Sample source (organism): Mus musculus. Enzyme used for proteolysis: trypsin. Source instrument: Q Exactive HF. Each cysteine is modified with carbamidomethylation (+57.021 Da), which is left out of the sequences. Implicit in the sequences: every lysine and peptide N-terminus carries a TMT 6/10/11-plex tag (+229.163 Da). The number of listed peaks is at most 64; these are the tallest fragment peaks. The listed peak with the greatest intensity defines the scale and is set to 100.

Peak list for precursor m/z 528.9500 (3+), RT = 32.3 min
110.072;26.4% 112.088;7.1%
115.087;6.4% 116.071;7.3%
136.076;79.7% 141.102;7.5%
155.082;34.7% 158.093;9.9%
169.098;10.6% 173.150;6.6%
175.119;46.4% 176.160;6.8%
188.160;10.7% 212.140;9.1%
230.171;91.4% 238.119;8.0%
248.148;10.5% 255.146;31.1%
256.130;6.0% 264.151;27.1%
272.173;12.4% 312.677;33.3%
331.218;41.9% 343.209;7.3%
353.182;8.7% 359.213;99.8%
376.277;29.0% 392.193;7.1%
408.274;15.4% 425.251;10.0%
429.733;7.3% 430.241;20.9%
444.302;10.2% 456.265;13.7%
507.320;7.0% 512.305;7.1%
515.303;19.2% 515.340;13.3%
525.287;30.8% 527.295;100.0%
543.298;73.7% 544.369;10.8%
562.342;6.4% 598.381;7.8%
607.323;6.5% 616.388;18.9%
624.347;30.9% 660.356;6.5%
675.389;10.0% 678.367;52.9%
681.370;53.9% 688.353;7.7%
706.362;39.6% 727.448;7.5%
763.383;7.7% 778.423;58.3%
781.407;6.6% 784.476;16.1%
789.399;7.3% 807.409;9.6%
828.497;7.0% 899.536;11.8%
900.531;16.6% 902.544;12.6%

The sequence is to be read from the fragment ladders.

The precursor ion (m/z 528.9500, charge 3+) has a neutral mass of 1583.828 Da.

y series, C-terminal end first, starting from the mass of water plus a proton (19.018):
y1 175.119: +156.101 = R
y2 272.173: +97.054 = P
y3 343.209: +71.036 = A
y4 430.241: +87.032 = S
y5 527.295: +97.054 = P
y6 624.347: +97.052 = P
y7 681.370: +57.023 = G
y8 778.423: +97.053 = P
Last y ion to MH+: 806.41 = a gap, not read here

b ladder from the N-terminus, baseline proton = 1.007:
b1 359.213: +358.206 = E with the terminal +229.16
b2 456.265: +97.052 = P
b3 543.298: +87.033 = S
b4 706.362: +163.064 = Y
b5 807.409: +101.047 = T

The matched sequence, EPSYTPGPPSAPR, has a theoretical mass of 1583.815 Da.

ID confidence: firm, 99%
Peak labels: 112.088 [R-NH3 immonium] | 136.076 [Y immonium] | 141.102 [AP-CO internal] | 155.082 [PG internal] | 158.093 [y1-NH3] | 169.098 [AP internal] | 175.119 [y1] | 230.171 [cleaved tag] | 238.119 [TPG-H2O internal] | 255.146 [y2-NH3] | 256.130 [TPG internal] | 264.151 [y5^2+] | 272.173 [y2] | 312.677 [y6^2+] | 331.218 [a1] | 343.209 [y3] | 353.182 [TPGP internal] | 359.213 [b1] | 430.241 [y4] | 456.265 [b2] | 515.303 [a3] | 525.287 [b3-H2O] | 527.295 [y5] | 543.298 [b3] | 607.323 [y6-NH3] | 624.347 [y6] | 678.367 [a4] | 681.370 [y7] | 688.353 [b4-H2O] | 706.362 [b4] | 778.423 [y8] | 789.399 [b5-H2O] | 807.409 [b5]
Looks chimeric with: TLATPAVR (2+, m/z 529.33): 444.302 [b2] | 515.340 [b3] | 616.388 [b4] | 727.448 [y7] | 784.476 [b6]